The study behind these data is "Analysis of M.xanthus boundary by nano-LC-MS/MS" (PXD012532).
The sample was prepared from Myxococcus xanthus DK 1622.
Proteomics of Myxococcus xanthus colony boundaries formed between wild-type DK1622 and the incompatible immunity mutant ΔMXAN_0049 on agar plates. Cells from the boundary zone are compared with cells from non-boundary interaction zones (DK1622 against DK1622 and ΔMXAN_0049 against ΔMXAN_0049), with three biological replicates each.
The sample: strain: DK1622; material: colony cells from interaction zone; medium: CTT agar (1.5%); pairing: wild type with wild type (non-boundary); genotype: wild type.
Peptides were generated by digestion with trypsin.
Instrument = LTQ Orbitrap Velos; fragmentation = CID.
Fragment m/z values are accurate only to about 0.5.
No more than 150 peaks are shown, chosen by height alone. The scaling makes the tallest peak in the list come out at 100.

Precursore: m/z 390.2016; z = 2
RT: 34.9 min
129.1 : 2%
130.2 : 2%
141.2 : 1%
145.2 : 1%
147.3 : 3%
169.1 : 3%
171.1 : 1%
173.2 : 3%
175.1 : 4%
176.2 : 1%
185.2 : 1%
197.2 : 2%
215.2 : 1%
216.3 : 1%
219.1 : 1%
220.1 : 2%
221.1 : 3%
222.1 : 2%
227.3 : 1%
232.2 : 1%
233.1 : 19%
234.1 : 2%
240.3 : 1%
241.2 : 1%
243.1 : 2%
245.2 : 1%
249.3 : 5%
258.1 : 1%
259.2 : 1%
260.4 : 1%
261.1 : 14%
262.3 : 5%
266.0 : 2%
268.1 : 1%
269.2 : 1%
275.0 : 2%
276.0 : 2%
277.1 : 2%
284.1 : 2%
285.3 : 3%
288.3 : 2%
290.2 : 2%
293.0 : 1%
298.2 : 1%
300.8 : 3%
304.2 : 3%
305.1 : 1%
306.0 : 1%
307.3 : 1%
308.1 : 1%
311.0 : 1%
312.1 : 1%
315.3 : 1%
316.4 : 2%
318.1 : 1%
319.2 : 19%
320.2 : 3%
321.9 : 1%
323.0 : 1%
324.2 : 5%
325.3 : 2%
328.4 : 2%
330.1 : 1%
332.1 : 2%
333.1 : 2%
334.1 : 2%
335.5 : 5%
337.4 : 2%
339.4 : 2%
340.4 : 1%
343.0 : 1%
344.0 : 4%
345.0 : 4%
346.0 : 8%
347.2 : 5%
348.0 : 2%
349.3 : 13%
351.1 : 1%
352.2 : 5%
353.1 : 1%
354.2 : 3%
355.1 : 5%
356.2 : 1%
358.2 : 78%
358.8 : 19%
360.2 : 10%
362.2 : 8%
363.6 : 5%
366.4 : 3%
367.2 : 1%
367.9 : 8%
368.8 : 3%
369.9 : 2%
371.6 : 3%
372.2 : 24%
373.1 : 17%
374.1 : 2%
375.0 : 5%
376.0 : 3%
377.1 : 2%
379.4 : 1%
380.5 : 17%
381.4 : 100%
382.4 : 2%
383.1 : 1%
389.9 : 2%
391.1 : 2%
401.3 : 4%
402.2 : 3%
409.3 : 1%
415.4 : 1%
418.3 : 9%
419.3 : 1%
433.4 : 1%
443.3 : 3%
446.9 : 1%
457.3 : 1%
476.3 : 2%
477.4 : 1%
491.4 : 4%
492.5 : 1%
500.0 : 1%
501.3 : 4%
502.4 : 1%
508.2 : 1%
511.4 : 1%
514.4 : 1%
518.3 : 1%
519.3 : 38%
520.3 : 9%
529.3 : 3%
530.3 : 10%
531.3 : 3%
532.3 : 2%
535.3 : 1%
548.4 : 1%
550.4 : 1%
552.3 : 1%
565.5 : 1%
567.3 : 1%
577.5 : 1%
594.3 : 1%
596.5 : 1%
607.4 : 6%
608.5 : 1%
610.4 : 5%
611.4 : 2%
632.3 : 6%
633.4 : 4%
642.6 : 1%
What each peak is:
233.1: a2
261.1: b2
319.2: y3
362.2: b3
381.4: prec-H2O++
418.3: y4
419.3: y4 M+1
443.3: b4-H2O
519.3: y5
520.3: y5 M+1
632.3: y6
Match: M(+15.99)LTVGDK (confidence 0.98)
Modifications: oxidation on M1; Chemical formula: C32H58N8O12S; Precursor error: -1.1 ppm; Share of listed intensity explained: 33%; Bonds covered: 4 of 6; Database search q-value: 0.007; Protein match: Alkyl hydroperoxide reductase C (ahpC, Q1DC07); Residues: 1-7; Observed mass: 778.389 Da